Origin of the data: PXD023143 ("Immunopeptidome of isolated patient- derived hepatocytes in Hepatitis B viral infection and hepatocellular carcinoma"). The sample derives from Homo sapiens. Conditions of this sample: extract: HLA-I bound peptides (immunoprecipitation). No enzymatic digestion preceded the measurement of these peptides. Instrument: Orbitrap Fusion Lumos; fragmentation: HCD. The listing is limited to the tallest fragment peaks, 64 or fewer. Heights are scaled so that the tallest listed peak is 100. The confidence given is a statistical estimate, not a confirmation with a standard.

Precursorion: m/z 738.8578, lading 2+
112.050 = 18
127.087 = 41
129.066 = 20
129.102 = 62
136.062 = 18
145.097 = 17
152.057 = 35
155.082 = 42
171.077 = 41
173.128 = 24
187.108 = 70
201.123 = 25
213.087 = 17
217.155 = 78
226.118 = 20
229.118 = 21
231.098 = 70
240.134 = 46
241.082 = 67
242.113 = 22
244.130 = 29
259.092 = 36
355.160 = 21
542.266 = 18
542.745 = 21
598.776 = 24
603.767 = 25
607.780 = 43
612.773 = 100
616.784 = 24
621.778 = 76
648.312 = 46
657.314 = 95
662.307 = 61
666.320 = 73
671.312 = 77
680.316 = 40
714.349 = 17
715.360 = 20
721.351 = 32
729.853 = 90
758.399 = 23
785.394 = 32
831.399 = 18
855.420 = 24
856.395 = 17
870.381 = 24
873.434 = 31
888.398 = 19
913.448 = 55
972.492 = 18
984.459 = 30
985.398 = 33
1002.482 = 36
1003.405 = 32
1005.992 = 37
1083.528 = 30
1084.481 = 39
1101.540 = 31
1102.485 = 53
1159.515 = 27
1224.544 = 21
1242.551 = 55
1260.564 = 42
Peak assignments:
y2+ 217.155
b2+ 259.092
b7+ 888.398
b8+ 1003.405
b9+ 1102.485
b10+ 1159.515
b11+ 1260.564
b12++ 680.316
b2-H2O+ 241.082
b7-H2O+ 870.381
b8-H2O+ 985.398
b9-H2O+ 1084.481
b9-H2O++ 542.745
b11-H2O+ 1242.551
b11-H2O++ 621.778
b12-H2O++ 671.312
a2+ 231.098
precursor-H2O++ 729.853
Candidates, best first: {"EEEDKKEDVGTVV": "confident"}
Calculated monoisotopic mass: 1475.6991 Da
Mass error: +1.3 ppm
Bonds covered: 7 of 12
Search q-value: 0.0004
Protein: Endoplasmic reticulum chaperone BiP (HSPA5, P11021)
Location: 19-31
Precursor neutral mass: 1475.701 Da